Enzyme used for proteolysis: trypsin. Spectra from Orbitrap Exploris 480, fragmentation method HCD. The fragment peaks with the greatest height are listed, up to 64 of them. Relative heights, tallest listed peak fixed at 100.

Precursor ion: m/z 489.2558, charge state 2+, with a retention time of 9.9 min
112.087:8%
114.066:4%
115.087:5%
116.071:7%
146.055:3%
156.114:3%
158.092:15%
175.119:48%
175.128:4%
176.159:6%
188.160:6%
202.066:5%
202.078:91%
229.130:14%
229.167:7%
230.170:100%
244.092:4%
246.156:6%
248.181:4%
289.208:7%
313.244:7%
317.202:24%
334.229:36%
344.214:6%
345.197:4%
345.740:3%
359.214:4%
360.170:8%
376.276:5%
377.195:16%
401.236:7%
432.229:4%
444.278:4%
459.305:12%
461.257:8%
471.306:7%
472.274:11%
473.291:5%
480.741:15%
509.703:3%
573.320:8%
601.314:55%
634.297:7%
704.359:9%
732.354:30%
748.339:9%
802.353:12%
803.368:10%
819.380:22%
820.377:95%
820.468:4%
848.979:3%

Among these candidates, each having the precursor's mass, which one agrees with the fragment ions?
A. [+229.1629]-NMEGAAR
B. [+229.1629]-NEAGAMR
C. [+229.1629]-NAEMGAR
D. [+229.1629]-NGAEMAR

Option D, [+229.1629]-NGAEMAR.

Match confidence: high, 99%
Peak assignments: 230.170 [tag ion], 601.314 [b4], 175.119 [y1], 732.354 [b5], 377.195 [y3], 480.741 [prec-NH3^2], 158.092 [y1-NH3], 229.130 [y2-NH3], 472.274 [b3], 704.359 [a5], 360.170 [y3-NH3], 112.087 [imm R-NH3], 573.320 [a4], 634.297 [y6], 401.236 [b2], 344.214 [b1], 246.156 [y2], 444.278 [a3]